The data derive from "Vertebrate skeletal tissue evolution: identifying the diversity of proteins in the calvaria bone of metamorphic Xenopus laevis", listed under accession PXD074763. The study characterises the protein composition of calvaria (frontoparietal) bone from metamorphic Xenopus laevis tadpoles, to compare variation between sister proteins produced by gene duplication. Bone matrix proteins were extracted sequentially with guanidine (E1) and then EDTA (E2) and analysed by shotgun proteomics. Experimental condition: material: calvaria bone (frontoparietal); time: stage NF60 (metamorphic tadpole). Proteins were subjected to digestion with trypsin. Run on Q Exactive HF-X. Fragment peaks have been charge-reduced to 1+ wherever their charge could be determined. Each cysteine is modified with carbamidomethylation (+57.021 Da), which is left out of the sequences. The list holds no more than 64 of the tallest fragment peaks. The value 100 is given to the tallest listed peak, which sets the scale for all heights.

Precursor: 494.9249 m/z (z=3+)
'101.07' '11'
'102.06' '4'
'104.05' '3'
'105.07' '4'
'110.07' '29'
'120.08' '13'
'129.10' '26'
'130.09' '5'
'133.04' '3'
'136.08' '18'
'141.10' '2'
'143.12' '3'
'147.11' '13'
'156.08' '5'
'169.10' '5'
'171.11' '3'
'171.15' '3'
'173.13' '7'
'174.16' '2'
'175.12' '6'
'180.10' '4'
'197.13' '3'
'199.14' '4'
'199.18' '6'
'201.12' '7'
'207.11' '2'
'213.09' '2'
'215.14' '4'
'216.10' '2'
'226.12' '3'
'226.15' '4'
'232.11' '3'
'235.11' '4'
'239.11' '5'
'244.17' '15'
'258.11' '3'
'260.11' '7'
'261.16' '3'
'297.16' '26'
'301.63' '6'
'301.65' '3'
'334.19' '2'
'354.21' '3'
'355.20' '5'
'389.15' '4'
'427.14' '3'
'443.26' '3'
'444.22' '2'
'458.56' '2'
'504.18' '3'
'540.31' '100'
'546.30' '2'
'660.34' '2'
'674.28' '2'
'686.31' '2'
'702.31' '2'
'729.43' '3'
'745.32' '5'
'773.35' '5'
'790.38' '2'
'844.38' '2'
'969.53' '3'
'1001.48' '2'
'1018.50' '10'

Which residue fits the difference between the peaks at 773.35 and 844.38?
The separation is 71.03, consistent with alanine (A) at residue mass 71.04.

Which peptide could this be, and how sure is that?
VVMQEDAAVPAQPK - 99%

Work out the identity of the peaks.
y1+ 147.11 | y2+ 244.17 | y4+ 443.26 | y5+ 540.31 | b2+ 199.14 | b6+ 702.31 | b7+ 773.35 | b8+ 844.38 | y1-H2O+ 129.10 | y1-NH3+ 130.09 | y2-H2O+ 226.15 | y3-H2O+ 354.21 | y3-NH3+ 355.20 | a2+ 171.15 | internal-DAA 258.11 | internal-PAQ 297.16 | internal-MQE 389.15 | internal-MQED 504.18 | imm. Q 101.07 | imm. E 102.06 | imm. M 104.05

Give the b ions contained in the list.
b2, b6, b7 and b8.

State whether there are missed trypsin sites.
No missed cleavages.